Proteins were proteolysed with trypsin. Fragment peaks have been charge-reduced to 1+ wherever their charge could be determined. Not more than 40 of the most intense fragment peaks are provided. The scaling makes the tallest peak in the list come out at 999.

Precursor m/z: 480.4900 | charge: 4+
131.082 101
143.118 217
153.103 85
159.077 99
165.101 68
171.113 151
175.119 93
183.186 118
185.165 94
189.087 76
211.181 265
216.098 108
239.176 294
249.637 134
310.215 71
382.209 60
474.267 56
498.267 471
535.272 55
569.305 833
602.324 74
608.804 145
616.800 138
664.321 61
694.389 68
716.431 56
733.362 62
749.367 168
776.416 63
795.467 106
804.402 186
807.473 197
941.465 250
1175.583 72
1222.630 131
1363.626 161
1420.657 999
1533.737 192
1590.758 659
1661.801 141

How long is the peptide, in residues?
19 residues.

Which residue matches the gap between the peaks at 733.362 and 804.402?
Delta = 71.040; match: alanine (A) (residue mass 71.037).

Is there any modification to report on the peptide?
No, none.

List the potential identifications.
VASAGLGMGPHHAMQVAER (0.99)

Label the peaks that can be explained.
| m/z | ion |
|---|---|
| 131.082 | internal-AS-CO |
| 143.118 | a2 |
| 153.103 | b2-H2O |
| 159.077 | internal-AS |
| 171.113 | b2 |
| 175.119 | y1 |
| 216.098 | internal-SAG |
| 474.267 | y4 |
| 602.324 | y5 |
| 616.800 | y11²⁺ |
| 733.362 | y6 |
| 804.402 | y7 |
| 941.465 | y8 |
| 1175.583 | y10 |
| 1363.626 | y12 |
| 1420.657 | y13 |
| 1533.737 | y14 |
| 1590.758 | y15 |
| 1661.801 | y16 |